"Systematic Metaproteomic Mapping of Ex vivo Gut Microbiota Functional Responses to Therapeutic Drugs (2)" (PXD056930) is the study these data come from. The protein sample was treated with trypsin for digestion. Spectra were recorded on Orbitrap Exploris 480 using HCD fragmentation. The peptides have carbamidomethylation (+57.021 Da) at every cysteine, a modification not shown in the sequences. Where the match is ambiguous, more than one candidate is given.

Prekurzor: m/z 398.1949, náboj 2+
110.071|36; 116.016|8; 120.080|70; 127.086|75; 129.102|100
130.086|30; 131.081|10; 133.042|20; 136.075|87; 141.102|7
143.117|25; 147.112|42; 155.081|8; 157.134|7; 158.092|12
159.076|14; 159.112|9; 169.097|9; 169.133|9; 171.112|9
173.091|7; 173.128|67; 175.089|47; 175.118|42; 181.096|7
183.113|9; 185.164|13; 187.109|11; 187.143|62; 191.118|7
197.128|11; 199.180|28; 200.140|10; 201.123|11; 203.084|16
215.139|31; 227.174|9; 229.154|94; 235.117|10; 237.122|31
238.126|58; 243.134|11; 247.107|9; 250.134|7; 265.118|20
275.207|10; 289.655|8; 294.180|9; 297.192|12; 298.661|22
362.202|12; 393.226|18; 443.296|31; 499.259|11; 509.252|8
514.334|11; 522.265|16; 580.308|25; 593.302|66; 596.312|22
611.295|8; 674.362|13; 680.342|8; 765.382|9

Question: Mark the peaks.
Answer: y1 = 175.118, y3 = 393.226, y4 = 522.265, y5 = 593.302, b2 = 203.084, y1-17 = 158.092, a2 = 175.089, immonium F = 120.080

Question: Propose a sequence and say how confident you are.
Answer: AMAEAFR [fairly high]

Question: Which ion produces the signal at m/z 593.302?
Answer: m/z 593.302 represents y5, namely the last 5 residues (AEAFR), charge 1+.